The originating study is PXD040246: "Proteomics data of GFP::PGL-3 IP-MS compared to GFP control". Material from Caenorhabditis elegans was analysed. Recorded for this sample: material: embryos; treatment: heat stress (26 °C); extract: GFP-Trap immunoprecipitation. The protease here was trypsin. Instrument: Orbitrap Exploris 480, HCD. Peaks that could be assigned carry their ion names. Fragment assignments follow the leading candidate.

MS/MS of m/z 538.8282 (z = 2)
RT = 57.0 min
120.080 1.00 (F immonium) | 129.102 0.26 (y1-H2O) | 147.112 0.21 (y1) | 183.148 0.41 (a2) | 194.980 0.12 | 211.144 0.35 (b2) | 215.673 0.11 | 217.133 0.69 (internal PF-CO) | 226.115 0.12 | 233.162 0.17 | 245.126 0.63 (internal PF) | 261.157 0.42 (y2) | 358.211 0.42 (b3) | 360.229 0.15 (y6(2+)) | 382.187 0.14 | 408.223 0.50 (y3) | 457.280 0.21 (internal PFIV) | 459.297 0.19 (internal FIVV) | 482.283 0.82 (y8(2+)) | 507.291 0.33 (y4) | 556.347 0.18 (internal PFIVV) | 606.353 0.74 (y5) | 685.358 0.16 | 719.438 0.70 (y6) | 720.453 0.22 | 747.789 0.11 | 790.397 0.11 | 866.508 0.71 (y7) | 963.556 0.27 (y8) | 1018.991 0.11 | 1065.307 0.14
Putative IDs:
#1 LPFIVVFNK, probability 0.99
Mods: none
Chemical formula: C55H85N11O11
Precursor mass error: -1.1 ppm
Backbone bonds with an ion: 8 of 8
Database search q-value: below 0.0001
Precursor neutral mass: 1075.642 Da
Order not fixed by the main ion series: none